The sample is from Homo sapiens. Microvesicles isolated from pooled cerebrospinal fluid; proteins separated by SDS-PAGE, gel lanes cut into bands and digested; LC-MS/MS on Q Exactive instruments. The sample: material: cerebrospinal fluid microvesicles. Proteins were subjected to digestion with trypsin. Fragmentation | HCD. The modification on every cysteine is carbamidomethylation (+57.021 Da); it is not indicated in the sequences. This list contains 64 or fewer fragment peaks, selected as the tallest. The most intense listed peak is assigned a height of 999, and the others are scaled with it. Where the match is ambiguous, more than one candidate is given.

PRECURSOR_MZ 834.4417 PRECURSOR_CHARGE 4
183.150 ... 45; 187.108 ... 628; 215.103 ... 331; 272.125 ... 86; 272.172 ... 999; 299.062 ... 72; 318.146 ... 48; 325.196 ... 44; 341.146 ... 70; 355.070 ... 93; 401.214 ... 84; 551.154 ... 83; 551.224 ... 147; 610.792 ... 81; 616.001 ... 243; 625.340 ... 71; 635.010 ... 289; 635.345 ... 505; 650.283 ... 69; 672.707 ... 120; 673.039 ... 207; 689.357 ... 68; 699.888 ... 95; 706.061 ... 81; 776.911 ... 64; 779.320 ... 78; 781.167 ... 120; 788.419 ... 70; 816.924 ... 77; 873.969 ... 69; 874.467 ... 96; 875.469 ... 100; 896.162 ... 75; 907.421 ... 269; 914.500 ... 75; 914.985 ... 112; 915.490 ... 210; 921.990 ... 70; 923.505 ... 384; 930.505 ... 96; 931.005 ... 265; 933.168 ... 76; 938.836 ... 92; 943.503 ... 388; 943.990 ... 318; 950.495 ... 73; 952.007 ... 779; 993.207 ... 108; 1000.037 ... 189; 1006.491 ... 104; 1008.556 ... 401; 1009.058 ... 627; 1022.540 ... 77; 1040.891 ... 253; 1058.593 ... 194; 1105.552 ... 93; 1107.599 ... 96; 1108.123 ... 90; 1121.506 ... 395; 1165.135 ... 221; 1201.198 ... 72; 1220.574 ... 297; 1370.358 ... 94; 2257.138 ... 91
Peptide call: DVGSYQEKVDVVLGPIQLQTPPRREEEPR (strong)
Monoisotopic mass: 3333.7317 Da
Matched intensity: 73%
From protein: Scavenger receptor cysteine-rich domain-containing protein DMBT1 (DMBT1, Q9UGM3)
Peaks accounted for:
183.150 ... 45 [?]; 187.108 ... 628 [a(2)]; 215.103 ... 331 [b(2)]; 272.125 ... 86 [b(3)]; 272.172 ... 999 [y(2)]; 299.062 ... 72 [?]; 318.146 ... 48 [?]; 325.196 ... 44 [?]; 341.146 ... 70 [b(4)-H2O]; 355.070 ... 93 [?]; 401.214 ... 84 [y(3)]; 551.154 ... 83 [?]; 551.224 ... 147 [?]; 610.792 ... 81 [b(11)++]; 616.001 ... 243 [y(15)+++]; 625.340 ... 71 [?]; 635.010 ... 289 [y(16)+++]; 635.345 ... 505 [y(16)+++ M+1]; 650.283 ... 69 [b(6)]; 672.707 ... 120 [y(17)+++]; 673.039 ... 207 [y(17)+++ M+1]; 689.357 ... 68 [y(11)-NH3++]; 699.888 ... 95 [?]; 706.061 ... 81 [?]; 776.911 ... 64 [?]; 779.320 ... 78 [b(7)]; 781.167 ... 120 [?]; 788.419 ... 70 [?]; 816.924 ... 77 [?]; 873.969 ... 69 [?]; 874.467 ... 96 [?]; 875.469 ... 100 [?]; 896.162 ... 75 [?]; 907.421 ... 269 [b(8)]; 914.500 ... 75 [y(15)-H2O++]; 914.985 ... 112 [y(15)-NH3++]; 915.490 ... 210 [y(15)-NH3++ M+1]; 921.990 ... 70 [?]; 923.505 ... 384 [y(15)++]; 930.505 ... 96 [?]; 931.005 ... 265 [?]; 933.168 ... 76 [?]; 938.836 ... 92 [?]; 943.503 ... 388 [y(16)-NH3++]; 943.990 ... 318 [?]; 950.495 ... 73 [?]; 952.007 ... 779 [y(16)++]; 993.207 ... 108 [?]; 1000.037 ... 189 [y(17)-NH3++]; 1006.491 ... 104 [b(9)]; 1008.556 ... 401 [y(17)++]; 1009.058 ... 627 [y(17)++ M+1]; 1022.540 ... 77 [?]; 1040.891 ... 253 [y(27)+++]; 1058.593 ... 194 [?]; 1105.552 ... 93 [?]; 1107.599 ... 96 [y(19)++]; 1108.123 ... 90 [?]; 1121.506 ... 395 [b(10)]; 1165.135 ... 221 [y(20)++]; 1201.198 ... 72 [?]; 1220.574 ... 297 [b(11)]; 1370.358 ... 94 [?]; 2257.138 ... 91 [?]